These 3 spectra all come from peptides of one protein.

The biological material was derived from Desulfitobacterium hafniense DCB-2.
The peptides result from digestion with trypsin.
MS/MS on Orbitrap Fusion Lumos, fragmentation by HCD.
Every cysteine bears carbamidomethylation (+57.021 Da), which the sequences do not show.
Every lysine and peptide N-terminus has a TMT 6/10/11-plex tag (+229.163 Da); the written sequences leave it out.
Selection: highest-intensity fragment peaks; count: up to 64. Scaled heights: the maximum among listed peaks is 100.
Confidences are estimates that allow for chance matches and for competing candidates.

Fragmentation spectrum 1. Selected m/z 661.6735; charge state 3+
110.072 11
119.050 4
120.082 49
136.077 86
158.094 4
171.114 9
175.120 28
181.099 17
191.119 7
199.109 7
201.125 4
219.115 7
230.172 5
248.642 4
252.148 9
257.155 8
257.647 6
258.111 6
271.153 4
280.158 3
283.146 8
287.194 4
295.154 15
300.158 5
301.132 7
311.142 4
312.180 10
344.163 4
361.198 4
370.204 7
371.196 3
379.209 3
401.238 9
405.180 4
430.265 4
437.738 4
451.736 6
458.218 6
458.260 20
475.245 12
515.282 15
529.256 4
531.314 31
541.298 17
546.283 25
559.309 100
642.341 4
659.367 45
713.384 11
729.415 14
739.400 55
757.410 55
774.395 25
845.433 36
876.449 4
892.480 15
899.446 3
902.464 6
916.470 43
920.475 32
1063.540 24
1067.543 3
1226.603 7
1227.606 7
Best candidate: GNGTPTYFAADIAYHR (prob. 99%)
Labelled peaks:
- y1, 175.120
- y2, 312.180
- y3, 475.245
- y4, 546.283
- y5, 659.367
- y6, 774.395
- y7, 845.433
- y8, 916.470
- y9, 1063.540
- y10, 1226.603
- b1, 287.194
- b2, 401.238
- b3, 458.260
- b4, 559.309
- b6, 757.410
- b7, 920.475
- b8, 1067.543
- y1-NH3, 158.094
- y2-NH3, 295.154
- y3-NH3, 458.218
- y4-NH3, 529.256
- y5-NH3, 642.341
- y8-NH3, 899.446
- b4-H2O, 541.298
- b6-H2O, 739.400
- b7-H2O, 902.464
- a3, 430.265
- a4, 531.314
- a6, 729.415
- a7, 892.480
- int TP-CO, 171.114
- int TP-H2O, 181.099
- int FA-CO, 191.119
- int TP, 199.109
- int FA, 219.115
- int AAD, 258.111
- int YF-CO, 283.146
- int TPT, 300.158
- int YH, 301.132
- int YF, 311.142
- int AADI, 371.196
- int FAAD, 405.180
- immonium H, 110.072
- immonium F, 120.082
- immonium Y, 136.077
- whole tag, 230.172
- y10+i, 1227.606

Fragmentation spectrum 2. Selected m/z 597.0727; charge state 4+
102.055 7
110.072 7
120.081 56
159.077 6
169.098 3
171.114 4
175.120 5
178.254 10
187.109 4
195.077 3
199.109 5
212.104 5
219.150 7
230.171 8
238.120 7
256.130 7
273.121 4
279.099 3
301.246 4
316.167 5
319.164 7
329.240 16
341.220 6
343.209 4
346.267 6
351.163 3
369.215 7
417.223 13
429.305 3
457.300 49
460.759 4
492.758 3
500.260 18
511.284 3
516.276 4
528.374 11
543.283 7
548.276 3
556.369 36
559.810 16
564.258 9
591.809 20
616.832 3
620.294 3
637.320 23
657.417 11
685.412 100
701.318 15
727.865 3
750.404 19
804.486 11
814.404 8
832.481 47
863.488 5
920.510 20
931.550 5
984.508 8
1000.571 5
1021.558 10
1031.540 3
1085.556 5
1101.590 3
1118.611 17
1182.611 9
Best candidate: VQVEFVSANPTGLLHM(+15.99)GNAR (prob. 99%)
Labelled peaks:
- y1, 175.120
- y4, 417.223
- y5, 564.258
- y6, 701.318
- y6^2, 351.163
- y7, 814.404
- y9, 984.508
- y9^2, 492.758
- y10, 1085.556
- y10^2, 543.283
- y11, 1182.611
- y11^2, 591.809
- y14^2, 727.865
- b1, 329.240
- b2, 457.300
- b3, 556.369
- b4, 685.412
- b5, 832.481
- b6, 931.550
- y5-CH4SO, 500.260
- y6-CH4SO, 637.320
- y6-CH4SO^2, 319.164
- y7-CH4SO, 750.404
- y8-CH4SO, 863.488
- y9-CH4SO, 920.510
- y9-CH4SO^2, 460.759
- y10-CH4SO, 1021.558
- y10-CH4SO^2, 511.284
- y11-CH4SO, 1118.611
- y11-CH4SO^2, 559.810
- b7-H2O, 1000.571
- a1, 301.246
- a2, 429.305
- a3, 528.374
- a4, 657.417
- a5, 804.486
- int SA, 159.077
- int VS-H2O, 169.098
- int GL, 171.114
- int VS, 187.109
- int PT, 199.109
- int NP, 212.104
- int PTG-H2O, 238.120
- int PTG, 256.130
- int SAN, 273.121
- int PTGL, 369.215
- immonium E, 102.055
- immonium H, 110.072
- immonium F, 120.081
- whole tag, 230.171

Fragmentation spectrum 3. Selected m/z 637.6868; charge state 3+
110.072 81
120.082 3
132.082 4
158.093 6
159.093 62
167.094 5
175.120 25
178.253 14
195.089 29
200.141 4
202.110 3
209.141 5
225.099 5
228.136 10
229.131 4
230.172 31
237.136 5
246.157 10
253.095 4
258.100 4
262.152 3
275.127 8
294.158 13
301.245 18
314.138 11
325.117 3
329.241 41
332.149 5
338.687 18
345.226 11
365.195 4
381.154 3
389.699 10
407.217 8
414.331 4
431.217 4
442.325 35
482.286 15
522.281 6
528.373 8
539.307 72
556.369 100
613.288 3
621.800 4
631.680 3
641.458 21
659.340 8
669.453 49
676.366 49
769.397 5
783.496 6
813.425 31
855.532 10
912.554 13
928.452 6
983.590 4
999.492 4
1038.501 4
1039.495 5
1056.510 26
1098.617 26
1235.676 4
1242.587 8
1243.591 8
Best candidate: VINIWGADHHGHVAR (prob. 99%)
Labelled peaks:
- y1, 175.120
- y2, 246.157
- y3, 345.226
- y4, 482.286
- y5, 539.307
- y6, 676.366
- y6^2, 338.687
- y7, 813.425
- y7^2, 407.217
- y8, 928.452
- y9, 999.492
- y10, 1056.510
- y11, 1242.587
- y11^2, 621.800
- b1, 329.241
- b2, 442.325
- b3, 556.369
- b4, 669.453
- b5, 855.532
- b6, 912.554
- b7, 983.590
- b8, 1098.617
- b9, 1235.676
- y1-NH3, 158.093
- y2-NH3, 229.131
- y5-NH3, 522.281
- y6-NH3, 659.340
- y10-H2O, 1038.501
- y10-NH3, 1039.495
- y11-NH3^2, 613.288
- a1, 301.245
- a2, 414.331
- a3, 528.373
- a4, 641.458
- prec-H2O^3, 631.680
- int HG-CO, 167.094
- int HG, 195.089
- int IN-CO, 200.141
- int HV-CO, 209.141
- int DH-CO, 225.099
- int IN, 228.136
- int HV, 237.136
- int DH, 253.095
- int HH, 275.127
- int GHV, 294.158
- int HHG, 332.149
- int GHVA, 365.195
- int GADH, 381.154
- int HGHV, 431.217
- immonium H, 110.072
- immonium W, 159.093
- whole tag, 230.172
- y11+i, 1243.591

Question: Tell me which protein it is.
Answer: Arginine--tRNA ligase (argS, B8FZ89).

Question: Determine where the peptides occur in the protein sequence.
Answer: VQVEFVSANPTGLLHMGNAR (128-147), GNGTPTYFAADIAYHR (313-328), VINIWGADHHGHVAR (338-352).

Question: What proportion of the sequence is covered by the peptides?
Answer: The sequence coverage is 51 of 561 residues, equal to 9%.